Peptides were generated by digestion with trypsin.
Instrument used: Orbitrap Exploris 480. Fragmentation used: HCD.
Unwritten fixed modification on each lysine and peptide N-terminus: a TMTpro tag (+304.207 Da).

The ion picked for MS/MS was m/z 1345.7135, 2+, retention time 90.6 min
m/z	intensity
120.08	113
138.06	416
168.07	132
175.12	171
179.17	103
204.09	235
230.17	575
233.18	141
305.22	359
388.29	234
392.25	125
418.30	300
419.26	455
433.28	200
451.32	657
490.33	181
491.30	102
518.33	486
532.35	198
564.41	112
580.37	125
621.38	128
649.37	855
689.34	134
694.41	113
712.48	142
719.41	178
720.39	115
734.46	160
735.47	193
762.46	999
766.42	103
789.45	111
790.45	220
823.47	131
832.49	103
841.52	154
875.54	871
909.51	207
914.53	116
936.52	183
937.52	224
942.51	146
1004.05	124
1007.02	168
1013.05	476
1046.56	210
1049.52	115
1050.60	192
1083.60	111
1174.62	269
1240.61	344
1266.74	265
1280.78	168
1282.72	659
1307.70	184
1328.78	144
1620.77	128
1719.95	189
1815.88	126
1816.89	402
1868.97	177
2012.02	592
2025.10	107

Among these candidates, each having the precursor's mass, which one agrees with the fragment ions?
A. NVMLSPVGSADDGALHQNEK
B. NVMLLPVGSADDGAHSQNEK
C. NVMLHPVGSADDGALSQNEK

B, NVMLLPVGSADDGAHSQNEK.

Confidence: very high, 99%
Identified fragments:
- whole tag, 305.22
- b1, 419.26
- y1, 451.32
- a2, 490.33
- b2, 518.33
- y2, 580.37
- a3, 621.38
- b3, 649.37
- y3, 694.41
- a4, 734.46
- b4, 762.46
- b5, 875.54
- y5, 909.51
- y6, 1046.56
- y8, 1174.62
- y15, 1815.88
- b16, 1868.97